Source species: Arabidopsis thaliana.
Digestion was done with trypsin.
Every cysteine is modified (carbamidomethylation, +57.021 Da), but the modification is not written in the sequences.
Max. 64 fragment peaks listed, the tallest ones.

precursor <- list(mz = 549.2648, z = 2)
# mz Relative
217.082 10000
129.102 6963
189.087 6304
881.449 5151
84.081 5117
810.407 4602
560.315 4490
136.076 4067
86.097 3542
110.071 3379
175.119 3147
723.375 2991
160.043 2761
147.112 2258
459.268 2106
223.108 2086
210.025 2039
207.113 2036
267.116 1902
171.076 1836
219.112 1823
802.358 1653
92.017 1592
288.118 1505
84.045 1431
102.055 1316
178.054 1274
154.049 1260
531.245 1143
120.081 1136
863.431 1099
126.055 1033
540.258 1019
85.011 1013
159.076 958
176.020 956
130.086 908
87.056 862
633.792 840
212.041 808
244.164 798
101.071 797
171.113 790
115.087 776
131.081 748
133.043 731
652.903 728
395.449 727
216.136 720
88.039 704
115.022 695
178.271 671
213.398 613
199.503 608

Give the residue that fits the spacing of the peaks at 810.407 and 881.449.
Delta = 71.042; match: alanine (A) (residue mass 71.037).

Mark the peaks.
175.119 y1; 459.268 y4; 560.315 y5; 723.375 y6; 810.407 y7; 881.449 y8; 217.082 b2; 288.118 b3; 863.431 y8-H2O; 189.087 a2; 540.258 precursor-H2O²⁺; 131.081 AS-CO internal; 159.076 AS internal; 84.045 imm. E-H2O; 101.071 imm. Q; 102.055 imm. E; 136.076 imm. Y

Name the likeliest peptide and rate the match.
SEASYTGVQR
Reliability: 99%